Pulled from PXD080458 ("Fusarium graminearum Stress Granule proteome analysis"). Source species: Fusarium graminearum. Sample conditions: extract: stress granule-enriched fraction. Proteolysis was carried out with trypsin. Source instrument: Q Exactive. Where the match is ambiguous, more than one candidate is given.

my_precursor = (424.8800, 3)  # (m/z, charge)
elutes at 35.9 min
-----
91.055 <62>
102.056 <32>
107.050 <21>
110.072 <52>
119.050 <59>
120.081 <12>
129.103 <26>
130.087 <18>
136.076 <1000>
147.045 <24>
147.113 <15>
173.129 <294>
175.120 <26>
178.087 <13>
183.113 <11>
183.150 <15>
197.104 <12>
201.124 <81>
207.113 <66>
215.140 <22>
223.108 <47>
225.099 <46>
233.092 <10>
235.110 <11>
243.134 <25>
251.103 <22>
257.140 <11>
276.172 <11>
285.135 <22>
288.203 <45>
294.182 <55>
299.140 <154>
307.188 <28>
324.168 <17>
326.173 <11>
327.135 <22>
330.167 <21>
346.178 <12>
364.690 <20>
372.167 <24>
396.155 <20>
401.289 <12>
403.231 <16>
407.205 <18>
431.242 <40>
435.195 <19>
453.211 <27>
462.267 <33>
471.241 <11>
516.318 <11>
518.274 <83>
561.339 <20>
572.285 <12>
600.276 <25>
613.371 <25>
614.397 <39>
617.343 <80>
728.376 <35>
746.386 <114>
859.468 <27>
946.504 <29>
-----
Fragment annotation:
147.11 → y1 +K
294.18 → y2 +F
431.24 → y3 +H
518.27 → y4 +S
617.34 → y5 +V
746.39 → y6 +E
859.47 → y7 +L
946.50 → y8 +S
327.14 → b2 +YY
129.10 → y1-18
130.09 → y1-17
276.17 → y2-18
728.38 → y6-18
364.69 → y6-18^2
396.16 → b3-18
299.14 → a2
173.13 → int. SL-28
183.11 → int. SL-18
197.10 → int. SH-28
201.12 → int. SL
215.14 → int. LE-28
223.11 → int. YS-28
225.10 → int. SH
233.09 → int. YS-18
243.13 → int. LE
251.10 → int. YS
257.14 → int. HF-28
285.14 → int. HF
324.17 → int. VSH
330.17 → int. SLE
372.17 → int. SHF
453.21 → int. EVSH
102.06 → imm. E
110.07 → imm. H
120.08 → imm. F
136.08 → imm. Y
Putative IDs:
  YYSLEVSHFK (confidence 99%)
Mods: none; Formula: C61H85N13O17; Error: -0.4 ppm; Share of listed intensity explained: 80%; Backbone bonds with an ion: 8 of 9; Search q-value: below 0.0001; Protein match: COP9 signalosome complex subunit 5 (RRI1, Q4IJM4); Protein's organism: Gibberella zeae; Measured neutral mass: 1271.618 Da